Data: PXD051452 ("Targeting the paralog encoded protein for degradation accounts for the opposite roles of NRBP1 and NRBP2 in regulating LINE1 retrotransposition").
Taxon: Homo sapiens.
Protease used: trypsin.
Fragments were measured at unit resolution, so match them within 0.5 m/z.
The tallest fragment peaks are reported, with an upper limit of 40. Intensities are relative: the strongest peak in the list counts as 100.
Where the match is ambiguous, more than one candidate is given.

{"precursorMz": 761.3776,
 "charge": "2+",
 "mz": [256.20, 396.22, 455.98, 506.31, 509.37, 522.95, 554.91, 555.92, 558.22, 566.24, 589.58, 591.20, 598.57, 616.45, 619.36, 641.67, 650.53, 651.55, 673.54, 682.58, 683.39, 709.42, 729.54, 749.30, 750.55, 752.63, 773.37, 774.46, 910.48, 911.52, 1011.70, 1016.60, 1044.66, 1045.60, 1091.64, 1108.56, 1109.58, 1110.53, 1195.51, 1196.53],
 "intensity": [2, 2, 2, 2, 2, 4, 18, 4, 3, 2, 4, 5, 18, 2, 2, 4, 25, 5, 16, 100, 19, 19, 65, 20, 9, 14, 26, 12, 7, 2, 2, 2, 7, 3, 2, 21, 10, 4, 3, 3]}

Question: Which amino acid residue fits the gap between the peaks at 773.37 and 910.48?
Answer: Gap of 137.11 observed, consistent with residue mass 137.06 for histidine (H).

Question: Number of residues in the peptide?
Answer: It has 15 residues.

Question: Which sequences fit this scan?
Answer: SAPASPTHPGLM(ox)SPR, near certain, 99%

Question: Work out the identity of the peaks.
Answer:
619.36	y5
773.37	y7
910.48	y8
455.98	y8(2+)
1108.56	y10
554.91	y10(2+)
1195.51	y11
598.57	y11(2+)
682.58	y13(2+)
256.20	b3
749.30	b8
1016.60	b11
673.54	y13-18(2+)
396.22	b5-18
752.63	prec-18(2+)
774.46	y7 iso1
911.52	y8 iso1
1109.58	y10 iso1
1196.53	y11 iso1

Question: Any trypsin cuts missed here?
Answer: There are none.